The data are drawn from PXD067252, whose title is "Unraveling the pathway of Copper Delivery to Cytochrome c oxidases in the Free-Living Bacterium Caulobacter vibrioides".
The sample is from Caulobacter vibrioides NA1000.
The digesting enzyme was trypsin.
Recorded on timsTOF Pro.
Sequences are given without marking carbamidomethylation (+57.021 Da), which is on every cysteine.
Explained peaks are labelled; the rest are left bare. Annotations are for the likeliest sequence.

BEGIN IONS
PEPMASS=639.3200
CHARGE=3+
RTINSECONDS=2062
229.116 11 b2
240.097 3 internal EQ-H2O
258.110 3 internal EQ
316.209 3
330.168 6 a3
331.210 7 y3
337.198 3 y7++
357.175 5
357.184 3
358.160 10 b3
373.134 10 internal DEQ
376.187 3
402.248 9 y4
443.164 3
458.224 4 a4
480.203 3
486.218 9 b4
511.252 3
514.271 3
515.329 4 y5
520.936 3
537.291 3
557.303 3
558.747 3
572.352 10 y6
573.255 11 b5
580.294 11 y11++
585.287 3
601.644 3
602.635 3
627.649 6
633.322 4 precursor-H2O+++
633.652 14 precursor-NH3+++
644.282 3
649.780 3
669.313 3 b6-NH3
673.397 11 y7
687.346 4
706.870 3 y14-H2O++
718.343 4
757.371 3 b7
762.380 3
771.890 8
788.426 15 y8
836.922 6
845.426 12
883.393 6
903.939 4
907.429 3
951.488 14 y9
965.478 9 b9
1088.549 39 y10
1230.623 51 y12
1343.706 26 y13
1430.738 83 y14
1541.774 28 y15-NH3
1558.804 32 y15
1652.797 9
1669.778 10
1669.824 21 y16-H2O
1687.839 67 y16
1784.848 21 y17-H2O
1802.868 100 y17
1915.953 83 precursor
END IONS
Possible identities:
#1 LDEQSLAAHYDTGLAGVR | very high
Mods: none
Molecular formula: C82H130N24O29
Protein match: GntR-family transcriptional regulator (CCNA_02744, A0A0H3CAL5)
Residues: 55-72
Taxon: Caulobacter vibrioides
Precursor neutral mass: 1914.938 Da
Residues whose order the peaks leave open: G16-R18